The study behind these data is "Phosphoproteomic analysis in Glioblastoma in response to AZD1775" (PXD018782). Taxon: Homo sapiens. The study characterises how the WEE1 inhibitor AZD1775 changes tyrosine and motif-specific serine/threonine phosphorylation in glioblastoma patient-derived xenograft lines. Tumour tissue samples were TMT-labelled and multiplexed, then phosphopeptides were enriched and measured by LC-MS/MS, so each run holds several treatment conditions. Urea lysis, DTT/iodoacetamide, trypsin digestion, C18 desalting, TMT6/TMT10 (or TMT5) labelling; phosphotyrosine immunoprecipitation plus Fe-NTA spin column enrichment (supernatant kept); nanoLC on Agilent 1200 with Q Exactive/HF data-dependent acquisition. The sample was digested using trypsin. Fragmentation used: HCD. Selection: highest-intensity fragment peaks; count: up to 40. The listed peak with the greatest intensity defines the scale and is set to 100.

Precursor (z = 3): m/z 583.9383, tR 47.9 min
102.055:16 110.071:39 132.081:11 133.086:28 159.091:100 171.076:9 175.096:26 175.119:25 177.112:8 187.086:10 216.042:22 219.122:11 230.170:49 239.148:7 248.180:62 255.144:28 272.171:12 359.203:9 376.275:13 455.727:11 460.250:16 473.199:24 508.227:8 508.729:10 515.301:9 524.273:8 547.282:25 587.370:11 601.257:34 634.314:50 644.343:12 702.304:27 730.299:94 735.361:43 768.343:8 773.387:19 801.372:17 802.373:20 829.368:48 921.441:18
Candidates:
* [+229.1629]-Y[+79.9663]QEVWTSSTSPR (0.99)
PTMs: a TMT 6/10/11-plex tag on the N-terminus and phosphorylation on Y1
Chemical formula: C71[13C]4H114N18[15N]O27P
Theoretical neutral mass: 1748.7974 Da
Explained intensity: 66%
Cleavages seen: 11 of 11
Protein match: Inactive tyrosine-protein kinase PEAK1 (PEAK1, Q9H792)
Residues: 531-542
Taxon: Homo sapiens
Precursor neutral mass: 1748.793 Da
Residues whose order the peaks leave open: none
Assigned peaks: y1 (175.119); y2 (272.171); y3 (359.203); y4 (460.250); y5 (547.282); y6 (634.314); y7 (735.361); y8 (921.441); b1 (473.199); b2 (601.257); b3 (730.299); b4 (829.368); y2-NH3 (255.144); a3 (702.304); a4 (801.372); immonium E (102.055); immonium W (159.091); immonium Y(ph) (216.042); cleaved tag (230.170)